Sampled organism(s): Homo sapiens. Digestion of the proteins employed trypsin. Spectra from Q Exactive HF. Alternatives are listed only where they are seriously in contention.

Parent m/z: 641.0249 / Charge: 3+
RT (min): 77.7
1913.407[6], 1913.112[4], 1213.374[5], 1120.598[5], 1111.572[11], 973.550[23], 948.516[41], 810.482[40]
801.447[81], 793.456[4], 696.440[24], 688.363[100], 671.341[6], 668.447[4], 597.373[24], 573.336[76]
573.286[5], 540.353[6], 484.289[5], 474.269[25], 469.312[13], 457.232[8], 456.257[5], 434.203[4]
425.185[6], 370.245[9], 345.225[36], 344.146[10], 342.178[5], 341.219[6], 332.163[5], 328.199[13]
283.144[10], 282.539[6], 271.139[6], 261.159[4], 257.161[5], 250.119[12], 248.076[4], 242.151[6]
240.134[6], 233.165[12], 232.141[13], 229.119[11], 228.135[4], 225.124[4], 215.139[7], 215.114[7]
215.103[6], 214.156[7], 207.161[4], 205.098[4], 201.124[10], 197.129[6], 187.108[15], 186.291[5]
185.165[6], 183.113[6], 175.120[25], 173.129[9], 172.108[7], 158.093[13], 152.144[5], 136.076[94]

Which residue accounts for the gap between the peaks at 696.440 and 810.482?
gap=114.042; residue=asparagine (N); residue mass=114.043

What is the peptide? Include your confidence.
KQIVAGVNYFLDVELGR (near certain)

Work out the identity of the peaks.
imm(Y) = 136.076, y1-NH3 = 158.093, y1 = 175.120, internal DV-CO = 187.108, internal LD-CO = 201.124, internal QI-CO = 214.156, internal DV = 215.103, y2-NH3 = 215.114, internal VAG = 228.135, internal LD = 229.119, y2 = 232.141, internal FL-CO = 233.165, b2-NH3 = 240.134, internal QI = 242.151, b2 = 257.161, internal FL = 261.159, internal GVN = 271.139, y3-NH3 = 328.199, internal QIV = 341.219, internal AGVN = 342.178, internal DVE = 344.146, y3 = 345.225, b3 = 370.245, internal NYF = 425.185, internal GVNY = 434.203, y4-H2O = 456.257, internal LDVE = 457.232, b4 = 469.312, y4 = 474.269, b5 = 540.353, y5 = 573.336, b6 = 597.373, a7 = 668.447, y6-NH3 = 671.341, y6 = 688.363, b7 = 696.440, b8-NH3 = 793.456, y7 = 801.447, b8 = 810.482, y8 = 948.516, b9 = 973.550, y9 = 1111.572